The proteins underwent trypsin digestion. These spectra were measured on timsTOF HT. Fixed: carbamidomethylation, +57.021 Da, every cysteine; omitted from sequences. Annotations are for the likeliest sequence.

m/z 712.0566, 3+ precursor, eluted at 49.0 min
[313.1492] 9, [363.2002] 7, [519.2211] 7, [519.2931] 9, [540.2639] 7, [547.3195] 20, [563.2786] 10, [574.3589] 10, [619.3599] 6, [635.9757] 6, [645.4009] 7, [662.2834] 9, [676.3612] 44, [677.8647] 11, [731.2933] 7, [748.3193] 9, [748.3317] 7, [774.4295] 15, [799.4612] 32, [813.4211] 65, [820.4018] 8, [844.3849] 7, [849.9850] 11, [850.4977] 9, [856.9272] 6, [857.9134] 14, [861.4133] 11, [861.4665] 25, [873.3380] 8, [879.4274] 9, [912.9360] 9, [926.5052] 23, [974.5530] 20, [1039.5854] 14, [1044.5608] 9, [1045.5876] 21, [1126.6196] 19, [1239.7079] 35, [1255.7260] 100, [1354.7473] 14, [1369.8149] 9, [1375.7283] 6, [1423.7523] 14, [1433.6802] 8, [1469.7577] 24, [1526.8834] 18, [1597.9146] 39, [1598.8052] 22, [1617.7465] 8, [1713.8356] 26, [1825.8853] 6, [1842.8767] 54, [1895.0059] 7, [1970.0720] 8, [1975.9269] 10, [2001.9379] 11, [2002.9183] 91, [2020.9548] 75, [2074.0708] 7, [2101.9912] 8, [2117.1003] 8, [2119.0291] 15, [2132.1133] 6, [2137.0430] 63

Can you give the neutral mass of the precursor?
Subtract 1.00728 from the m/z and multiply the result by 3: 2133.148 Da.

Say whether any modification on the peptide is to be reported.
No.

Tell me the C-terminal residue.
Lysine, i.e. K.

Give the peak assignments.
519.2211 b5-H2O, 574.3589 y5, 619.3599 y12-H2O^2+, 662.2834 b7-NH3, 748.3317 b8-H2O, 774.4295 y7, 799.4612 y16^2+, 849.9850 y17^2+, 861.4133 b9-H2O, 861.4665 y8, 879.4274 b9, 974.5530 y9, 1045.5876 y10, 1255.7260 y12, 1526.8834 y15, 1597.9146 y16

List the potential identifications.
YGNTTAASIPIALSEAIEKGK
Estimated confidence: very strong

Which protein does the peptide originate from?
Beta-ketoacyl-[acyl-carrier-protein] synthase III (fabH, A0A3M7TEI9), residues 295 to 315.

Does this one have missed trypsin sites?
Missed after K19; count 1.